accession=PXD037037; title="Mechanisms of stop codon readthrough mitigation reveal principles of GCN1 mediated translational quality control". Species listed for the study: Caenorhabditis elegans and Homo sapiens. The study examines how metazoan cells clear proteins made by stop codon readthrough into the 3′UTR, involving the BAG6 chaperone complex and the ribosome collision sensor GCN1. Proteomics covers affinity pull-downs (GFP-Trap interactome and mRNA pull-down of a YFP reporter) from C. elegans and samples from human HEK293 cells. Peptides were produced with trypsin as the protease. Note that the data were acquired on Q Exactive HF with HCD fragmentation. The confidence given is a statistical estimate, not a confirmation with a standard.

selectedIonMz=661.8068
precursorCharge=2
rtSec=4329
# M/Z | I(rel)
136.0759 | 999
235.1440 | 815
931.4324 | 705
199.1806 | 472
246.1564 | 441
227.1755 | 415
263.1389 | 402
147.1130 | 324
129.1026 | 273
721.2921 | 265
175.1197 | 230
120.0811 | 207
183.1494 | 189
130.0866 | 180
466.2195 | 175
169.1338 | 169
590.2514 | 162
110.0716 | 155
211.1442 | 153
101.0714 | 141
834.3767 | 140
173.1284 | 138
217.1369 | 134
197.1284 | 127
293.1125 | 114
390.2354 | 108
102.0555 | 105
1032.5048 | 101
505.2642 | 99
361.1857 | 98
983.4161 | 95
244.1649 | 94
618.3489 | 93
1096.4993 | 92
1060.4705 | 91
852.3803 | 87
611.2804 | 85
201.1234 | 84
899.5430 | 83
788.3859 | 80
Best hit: VYEPLMNDDAR
How sure: confident
Theoretical neutral mass: 1321.5973 Da
Explained intensity: 57%
Bond coverage: 8 of 10
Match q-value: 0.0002
Source protein: Phosphatidate cytidylyltransferase, mitochondrial (Y71F9B.2, Q9N4G7)
Protein's organism: Caenorhabditis elegans
Neutral mass: 1321.599 Da
Order not fixed by the main ion series: V1-Y2, N7-D8
Labelled peaks: immonium E at 102.06 | immonium Y at 136.08 | y1 at 175.12 | internal PL-28 at 183.15 | internal PL at 211.14 | a2 at 235.14 | y2 at 246.16 | b2 at 263.14 | internal YE at 293.11 | y3 at 361.19 | y8^2 at 466.22 | y5 at 590.25 | y6 at 721.29 | y7 at 834.38 | y8 at 931.43 | y9 at 1060.47